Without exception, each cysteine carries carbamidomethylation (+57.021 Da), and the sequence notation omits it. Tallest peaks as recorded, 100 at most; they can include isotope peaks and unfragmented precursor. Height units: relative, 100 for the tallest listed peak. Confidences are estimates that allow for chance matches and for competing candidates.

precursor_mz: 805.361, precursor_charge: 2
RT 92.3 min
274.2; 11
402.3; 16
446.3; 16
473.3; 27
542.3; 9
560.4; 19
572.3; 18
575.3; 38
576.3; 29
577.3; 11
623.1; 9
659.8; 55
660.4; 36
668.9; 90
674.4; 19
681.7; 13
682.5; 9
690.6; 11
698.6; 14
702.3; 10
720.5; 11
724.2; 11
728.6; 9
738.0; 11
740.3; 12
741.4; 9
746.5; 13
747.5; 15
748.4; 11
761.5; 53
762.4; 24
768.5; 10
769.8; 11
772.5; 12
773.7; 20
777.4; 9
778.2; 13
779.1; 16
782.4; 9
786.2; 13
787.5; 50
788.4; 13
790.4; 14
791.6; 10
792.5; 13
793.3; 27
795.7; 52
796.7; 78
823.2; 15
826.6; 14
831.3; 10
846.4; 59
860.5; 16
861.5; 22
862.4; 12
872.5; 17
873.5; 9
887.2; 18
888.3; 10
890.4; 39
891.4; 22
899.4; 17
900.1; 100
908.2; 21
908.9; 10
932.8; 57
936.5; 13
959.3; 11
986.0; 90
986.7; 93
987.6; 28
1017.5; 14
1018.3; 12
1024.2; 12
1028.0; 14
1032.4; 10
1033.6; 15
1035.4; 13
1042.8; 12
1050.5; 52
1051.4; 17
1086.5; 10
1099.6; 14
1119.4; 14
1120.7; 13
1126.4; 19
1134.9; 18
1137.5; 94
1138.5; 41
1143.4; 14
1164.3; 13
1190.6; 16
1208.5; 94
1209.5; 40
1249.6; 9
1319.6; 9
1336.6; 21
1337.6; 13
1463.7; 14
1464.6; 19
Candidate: SWQASCESVEDALK (firm)
Modifications: only the fixed ones; Formula: C67H104N18O26S; Calculated monoisotopic mass: 1608.7090 Da; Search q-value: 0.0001; Neutral mass: 1608.707 Da
Matched peaks:
y4: 446.3
y5: 575.3
y6: 674.4
y7: 761.5
y8: 890.4
y9: 1050.5
y10: 1137.5
y11: 1208.5
y12: 1336.6
y12^2: 668.9
b2: 274.2
b3: 402.3
b4: 473.3
b9: 1035.4
b13: 1463.7
y8-H2O: 872.5
y12-NH3: 1319.6
b5-H2O: 542.3
b6-H2O: 702.3
b7-H2O: 831.3
b5 or y10-H2O^2: 560.4
prec-H2O^2: 796.7
y7+i: 762.4
y8+i: 891.4
y9+i: 1051.4
y10+i: 1138.5
y11+i: 1209.5
y12+i: 1337.6

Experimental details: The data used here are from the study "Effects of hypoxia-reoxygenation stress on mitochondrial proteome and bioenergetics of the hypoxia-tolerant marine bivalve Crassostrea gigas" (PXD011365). The sample was taken from Magallana gigas. Conditions of this sample: material: gill mitochondria; extract: phosphoprotein-enriched mitochondrial proteins. Peptides were produced with trypsin as the protease. Fragmentation used: CID. Expect fragment mass errors of up to 0.5 m/z.